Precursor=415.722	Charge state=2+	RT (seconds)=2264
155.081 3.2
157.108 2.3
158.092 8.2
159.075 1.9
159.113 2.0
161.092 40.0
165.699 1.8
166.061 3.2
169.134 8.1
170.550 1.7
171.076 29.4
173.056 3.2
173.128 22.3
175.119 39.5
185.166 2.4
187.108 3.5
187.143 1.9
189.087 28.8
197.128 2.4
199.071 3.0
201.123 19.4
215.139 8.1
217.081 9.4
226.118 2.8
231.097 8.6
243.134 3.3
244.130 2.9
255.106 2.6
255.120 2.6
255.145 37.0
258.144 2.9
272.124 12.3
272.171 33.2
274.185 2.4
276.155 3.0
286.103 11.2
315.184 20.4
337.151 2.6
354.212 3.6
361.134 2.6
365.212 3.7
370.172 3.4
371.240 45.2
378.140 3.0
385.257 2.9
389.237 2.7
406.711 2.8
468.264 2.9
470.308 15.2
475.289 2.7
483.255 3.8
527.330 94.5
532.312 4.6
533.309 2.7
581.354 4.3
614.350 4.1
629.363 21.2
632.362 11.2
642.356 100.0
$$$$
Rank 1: STDGVVPR
Est. probability: 0.99
Elemental formula: C34H59N11O13
Theoretical neutral mass: 829.4294 Da
Share of listed intensity explained: 72%
Organism: Ruegeria pomeroyi
Measured neutral mass: 829.429 Da
Order taken from the database: S1-T2
Matched peaks: 157.108 [y1-H2O] | 158.092 [y1-NH3] | 161.092 [a2] | 169.134 [VP-CO internal] | 171.076 [b2-H2O] | 173.056 [DG internal] | 175.119 [y1] | 189.087 [b2] | 197.128 [VP internal] | 199.071 [TD-H2O internal] | 217.081 [TD internal] | 255.145 [y2-NH3] | 272.124 [DGV internal] | 272.171 [y2] | 286.103 [b3-H2O] | 354.212 [y3-NH3] | 361.134 [b4] | 371.240 [y3] | 470.308 [y4] | 527.330 [y5] | 642.356 [y6]

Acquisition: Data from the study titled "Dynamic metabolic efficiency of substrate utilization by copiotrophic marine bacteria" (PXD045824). The study's record names Alteromonas macleodii and Ruegeria pomeroyi DSS-3. Experimental condition: strain: DSS-3; material: cells; medium: acetate. Peptides were generated by digestion with trypsin. Data acquired on Orbitrap Fusion.